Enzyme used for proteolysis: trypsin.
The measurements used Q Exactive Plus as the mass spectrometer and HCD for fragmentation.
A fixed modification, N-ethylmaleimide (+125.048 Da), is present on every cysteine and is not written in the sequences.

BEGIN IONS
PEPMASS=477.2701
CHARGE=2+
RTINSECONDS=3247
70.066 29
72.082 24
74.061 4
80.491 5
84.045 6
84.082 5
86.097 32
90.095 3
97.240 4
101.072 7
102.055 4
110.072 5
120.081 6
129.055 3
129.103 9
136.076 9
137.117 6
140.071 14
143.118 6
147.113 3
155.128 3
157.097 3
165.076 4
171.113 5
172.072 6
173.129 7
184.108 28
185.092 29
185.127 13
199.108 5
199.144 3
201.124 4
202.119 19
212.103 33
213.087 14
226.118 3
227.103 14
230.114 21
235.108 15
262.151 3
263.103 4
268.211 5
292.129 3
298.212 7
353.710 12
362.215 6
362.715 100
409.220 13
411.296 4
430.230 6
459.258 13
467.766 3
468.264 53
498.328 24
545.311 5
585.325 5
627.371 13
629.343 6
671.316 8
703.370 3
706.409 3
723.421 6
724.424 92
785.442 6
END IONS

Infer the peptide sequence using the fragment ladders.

Precursor m/z 477.2701, charge 2+, neutral mass 952.526 Da.

y ions: C-terminus first, starting mass water plus a proton (19.018):
y1 185.127: +166.109 = R(+10.01)
y2 298.212: +113.085 = L/I
y3 411.296: +113.084 = L/I
y4 498.328: +87.032 = S
y5 627.371: +129.043 = E
y6 724.424: +97.053 = P
Subtract the last y ion from the whole peptide (MH+): 229.11 = a gap that may be Q + T (this step gives no order)

Sequence with mass gaps: <229.11>PESLLR(+10). Any L could be I.

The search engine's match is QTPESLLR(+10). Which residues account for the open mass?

- QT: calculated 229.106, observed 229.11
Total: 952.522 Da calculated, 952.526 Da from the precursor.

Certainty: very high
Peak annotations: 362.72 -> y6²⁺, 724.42 -> y6, 468.26 -> precursor-H2O²⁺, 212.10 -> b2-H2O, 86.10 -> imm(L/I), 70.07 -> imm(P), 498.33 -> y4, 230.11 -> b2, 202.12 -> a2, 227.10 -> int(PE), 213.09 -> b2-NH3, 627.37 -> y5, 185.13 -> y1, 353.71 -> y6-H2O²⁺, 298.21 -> y2, 101.07 -> a1, 173.13 -> int(SL-CO), 84.05 -> imm(E-H2O), 171.11 -> int(TP-CO), 199.11 -> int(TP), 411.30 -> y3, 74.06 -> imm(T), 102.06 -> imm(E), 201.12 -> int(SL), 706.41 -> y6-H2O